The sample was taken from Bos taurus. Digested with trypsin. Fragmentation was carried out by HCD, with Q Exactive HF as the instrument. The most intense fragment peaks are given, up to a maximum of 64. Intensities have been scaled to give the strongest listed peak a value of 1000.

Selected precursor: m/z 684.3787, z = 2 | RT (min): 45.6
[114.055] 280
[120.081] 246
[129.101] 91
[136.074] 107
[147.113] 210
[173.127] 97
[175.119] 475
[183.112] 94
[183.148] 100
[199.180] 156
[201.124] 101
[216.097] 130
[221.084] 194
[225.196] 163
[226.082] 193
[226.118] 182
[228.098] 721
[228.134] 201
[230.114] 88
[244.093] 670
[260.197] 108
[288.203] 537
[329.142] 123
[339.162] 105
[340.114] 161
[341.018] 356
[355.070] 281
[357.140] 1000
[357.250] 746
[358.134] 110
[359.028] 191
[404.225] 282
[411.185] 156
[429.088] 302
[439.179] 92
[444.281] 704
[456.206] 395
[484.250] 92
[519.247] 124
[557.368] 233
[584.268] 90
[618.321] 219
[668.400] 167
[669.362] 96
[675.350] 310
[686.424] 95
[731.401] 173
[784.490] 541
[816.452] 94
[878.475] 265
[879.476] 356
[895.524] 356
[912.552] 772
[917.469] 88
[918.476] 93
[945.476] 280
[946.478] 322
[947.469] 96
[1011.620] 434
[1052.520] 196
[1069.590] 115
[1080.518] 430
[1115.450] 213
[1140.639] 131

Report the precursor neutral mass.
First m/z − 1.00728, then × 2: 1366.743 Da.

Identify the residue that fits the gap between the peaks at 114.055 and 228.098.
Between the peaks lies a gap of 114.043, matching asparagine (N), for which the residue mass is 114.043.

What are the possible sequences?
#1 [+42.0106]-ANEVQVQLSPLK (firm, 99%)

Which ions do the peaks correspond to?
114.055	b1
129.101	y1-18
147.113	y1
173.127	LS-28 internal
183.112	LS-18 internal
201.124	LS internal
216.097	NE-28 internal
226.082	NE-18 internal
228.098	b2
228.134	VQ internal
244.093	NE internal
260.197	y2
329.142	a3
340.114	b3-17
357.140	b3
357.250	y3
439.179	b4-17
444.281	y4
456.206	b4
557.368	y5
584.268	b5
668.400	y6-17
784.490	y7
895.524	y8-17
912.552	y8
1011.620	y9

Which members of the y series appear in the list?
y1, y2, y3, y4, y5, y7, y8 and y9.